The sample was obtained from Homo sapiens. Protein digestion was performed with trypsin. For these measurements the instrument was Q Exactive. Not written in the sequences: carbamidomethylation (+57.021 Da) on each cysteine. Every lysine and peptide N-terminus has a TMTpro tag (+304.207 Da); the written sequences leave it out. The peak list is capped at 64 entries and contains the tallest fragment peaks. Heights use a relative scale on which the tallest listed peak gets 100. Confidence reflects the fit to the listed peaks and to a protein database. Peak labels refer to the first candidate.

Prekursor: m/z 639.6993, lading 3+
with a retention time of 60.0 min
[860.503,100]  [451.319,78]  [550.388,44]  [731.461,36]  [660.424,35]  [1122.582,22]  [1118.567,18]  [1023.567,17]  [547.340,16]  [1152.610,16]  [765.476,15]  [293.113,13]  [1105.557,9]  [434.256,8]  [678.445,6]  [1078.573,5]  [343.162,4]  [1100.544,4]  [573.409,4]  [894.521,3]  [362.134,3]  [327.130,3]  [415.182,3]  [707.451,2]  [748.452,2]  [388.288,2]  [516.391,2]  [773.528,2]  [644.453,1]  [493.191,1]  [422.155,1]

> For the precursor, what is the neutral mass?
1916.076 Da, found by subtracting 1.00728 from the m/z and multiplying the difference by 3.

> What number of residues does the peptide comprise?
Length: 11 residues.

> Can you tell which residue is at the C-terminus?
It is lysine (K).

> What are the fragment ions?
- b5, 860.503
- y1, 451.319
- y2, 550.388
- b4, 731.461
- b3, 660.424
- b6, 1023.567
- b2, 547.340
- b7, 1152.610
- y4, 765.476
- EY internal, 293.113
- b1, 434.256
- y3, 678.445
- y5, 894.521
- y4-NH3, 748.452
- AEYE internal, 493.191
- EYE internal, 422.155

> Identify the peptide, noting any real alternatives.
EIIAEYESQVK [99%]

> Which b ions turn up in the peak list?
b1, b2, b3, b4, b5, b6 and b7.

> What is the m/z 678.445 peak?
Peak m/z 678.445 -> y3: the last 3 residues (QVK), charge 1+.

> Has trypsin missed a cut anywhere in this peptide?
No missed sites.

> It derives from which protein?
SLIT-ROBO Rho GTPase-activating protein 1 (SRGAP1, Q7Z6B7), residues 12 to 22.